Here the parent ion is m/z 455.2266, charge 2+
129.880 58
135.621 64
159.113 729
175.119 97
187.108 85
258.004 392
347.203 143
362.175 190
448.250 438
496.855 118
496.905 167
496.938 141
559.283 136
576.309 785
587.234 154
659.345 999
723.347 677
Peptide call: SVM(ox)QTTAR
Confidence: 0.99
Calculated monoisotopic mass: 908.4386 Da | Precursor error: +0.1 ppm | Taxon: Spironucleus salmonicida
Peak identities:
  159.11 a2
  175.12 y1
  187.11 b2
  347.20 y3
  362.18 y6++
  448.25 y4
  559.28 y5-NH3
  576.31 y5
  659.35 y6-CH4SO
  723.35 y6

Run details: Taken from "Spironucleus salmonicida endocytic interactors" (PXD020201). The origin of the sample is Spironucleus salmonicida. The sample: extract: native anti-HA co-immunoprecipitation eluate. Proteolysis was carried out with trypsin. The instrument was Orbitrap Fusion Lumos.